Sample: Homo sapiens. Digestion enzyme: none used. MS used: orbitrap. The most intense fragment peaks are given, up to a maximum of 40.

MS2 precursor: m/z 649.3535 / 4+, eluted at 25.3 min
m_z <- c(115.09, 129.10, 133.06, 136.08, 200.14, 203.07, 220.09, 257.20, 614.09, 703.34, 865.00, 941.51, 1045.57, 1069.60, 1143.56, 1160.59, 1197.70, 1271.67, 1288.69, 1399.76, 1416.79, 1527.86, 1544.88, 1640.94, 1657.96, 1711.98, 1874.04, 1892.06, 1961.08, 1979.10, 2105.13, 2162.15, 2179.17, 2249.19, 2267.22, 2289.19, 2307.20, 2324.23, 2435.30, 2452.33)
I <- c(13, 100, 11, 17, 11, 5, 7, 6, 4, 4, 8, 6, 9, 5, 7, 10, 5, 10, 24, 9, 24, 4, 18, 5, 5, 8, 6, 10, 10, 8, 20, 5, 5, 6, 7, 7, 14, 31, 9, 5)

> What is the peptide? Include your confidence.
1. AAKGSSNSYAIKKKDELERVAKSN: confident, 99%

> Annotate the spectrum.
m/z 133.06: y1
m/z 220.09: y2
m/z 1045.57: y9
m/z 1160.59: y10
m/z 1288.69: y11
m/z 1416.79: y12
m/z 1544.88: y13
m/z 1657.96: y14
m/z 865.00: y15^2+
m/z 1892.06: y16
m/z 1979.10: y17
m/z 2267.22: y20
m/z 2324.23: y21
m/z 2452.33: y22
m/z 703.34: b8
m/z 203.07: y2-NH3
m/z 1143.56: y10-NH3
m/z 1271.67: y11-NH3
m/z 1399.76: y12-NH3
m/z 1527.86: y13-NH3
m/z 1640.94: y14-NH3
m/z 1711.98: y15-NH3
m/z 1874.04: y16-H2O
m/z 1961.08: y17-H2O
m/z 2162.15: y19-H2O
m/z 2249.19: y20-H2O
m/z 2307.20: y21-NH3
m/z 2435.30: y22-NH3
m/z 115.09: a2
m/z 200.14: int AK
m/z 257.20: int KK
m/z 136.08: Imm-Y

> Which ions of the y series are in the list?
y1, y2, y9, y10, y11, y12, y13, y14, y15, y16, y17, y20, y21 and y22.

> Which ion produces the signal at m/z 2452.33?
The m/z 2452.33 peak is y22, meaning the last 22 residues (KGSSNSYAIKKKDELERVAKSN), charge 1+.

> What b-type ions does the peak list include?
b8.

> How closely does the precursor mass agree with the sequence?
The calculated m/z equals 649.3529; accordingly, the error equals +1.0 ppm.